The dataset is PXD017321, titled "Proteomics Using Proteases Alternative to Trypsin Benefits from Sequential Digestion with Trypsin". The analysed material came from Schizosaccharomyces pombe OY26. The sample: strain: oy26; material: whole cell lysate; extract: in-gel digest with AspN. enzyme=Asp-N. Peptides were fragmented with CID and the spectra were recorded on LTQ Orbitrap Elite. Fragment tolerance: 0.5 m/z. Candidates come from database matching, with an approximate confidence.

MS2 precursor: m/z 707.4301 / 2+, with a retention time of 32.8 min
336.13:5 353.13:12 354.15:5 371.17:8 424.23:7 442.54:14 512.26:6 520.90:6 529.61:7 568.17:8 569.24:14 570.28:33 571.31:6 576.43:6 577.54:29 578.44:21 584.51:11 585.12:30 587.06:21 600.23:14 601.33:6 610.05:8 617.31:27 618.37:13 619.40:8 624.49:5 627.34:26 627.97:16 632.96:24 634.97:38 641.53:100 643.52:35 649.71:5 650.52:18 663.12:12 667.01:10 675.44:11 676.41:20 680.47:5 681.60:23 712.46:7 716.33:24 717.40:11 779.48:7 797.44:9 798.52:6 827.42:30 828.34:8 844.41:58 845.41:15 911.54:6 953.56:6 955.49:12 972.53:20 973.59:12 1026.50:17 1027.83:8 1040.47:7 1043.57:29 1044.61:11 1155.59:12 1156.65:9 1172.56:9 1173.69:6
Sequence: KLEAKKVRSQLN
Conf.: secure
Could also be: none
Molecular formula: C61H112N20O18; Explained intensity: 60%; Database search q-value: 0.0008; Peptide ends: one end was not made by the enzyme
Ions assigned: 353.13: b3-H2O | 371.17: b3 | 424.23: b4-H2O | 570.28: b5 | 571.31: b5 isotope | 587.06: y10^2+ | 600.23: y5-NH3 | 601.33: y5-NH3 isotope | 617.31: y5 | 618.37: y5 isotope | 641.53: b11^2+ | 643.52: y11^2+ | 680.47: b6-H2O | 716.33: y6 | 717.40: y6 isotope | 779.48: b7-H2O | 797.44: b7 | 798.52: b7 isotope | 827.42: y7-NH3 | 828.34: y7-NH3 isotope | 844.41: y7 | 845.41: y7 isotope | 953.56: b8 | 955.49: y8-NH3 | 972.53: y8 | 973.59: y8 isotope | 1026.50: y9-NH3 | 1040.47: b9 | 1043.57: y9 | 1044.61: y9 isotope | 1155.59: y10-NH3 | 1156.65: y10-NH3 isotope | 1172.56: y10 | 1173.69: y10 isotope